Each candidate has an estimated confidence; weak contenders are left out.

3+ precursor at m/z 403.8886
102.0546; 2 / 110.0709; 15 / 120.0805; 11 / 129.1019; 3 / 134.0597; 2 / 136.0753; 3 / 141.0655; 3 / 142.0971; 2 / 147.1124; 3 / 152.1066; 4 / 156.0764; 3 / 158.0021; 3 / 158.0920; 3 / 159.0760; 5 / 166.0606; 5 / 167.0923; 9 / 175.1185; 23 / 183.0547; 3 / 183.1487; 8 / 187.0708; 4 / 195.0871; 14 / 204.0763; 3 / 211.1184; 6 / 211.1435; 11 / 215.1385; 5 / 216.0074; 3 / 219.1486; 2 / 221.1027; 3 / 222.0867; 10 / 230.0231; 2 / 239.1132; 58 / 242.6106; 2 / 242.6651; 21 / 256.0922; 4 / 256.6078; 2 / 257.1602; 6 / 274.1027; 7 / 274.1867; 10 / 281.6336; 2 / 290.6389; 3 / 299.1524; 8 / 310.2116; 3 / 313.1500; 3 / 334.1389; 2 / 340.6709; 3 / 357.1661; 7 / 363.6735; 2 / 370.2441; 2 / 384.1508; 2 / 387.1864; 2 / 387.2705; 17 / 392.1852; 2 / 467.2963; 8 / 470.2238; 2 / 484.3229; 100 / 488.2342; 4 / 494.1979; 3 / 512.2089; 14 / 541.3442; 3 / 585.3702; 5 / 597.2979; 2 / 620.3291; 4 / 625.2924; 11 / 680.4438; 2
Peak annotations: none made
Candidates, best first: unassigned
Observed mass: 1208.644 Da

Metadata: Organism of origin: Mus musculus. The digestion used trypsin. Fragmentation by HCD.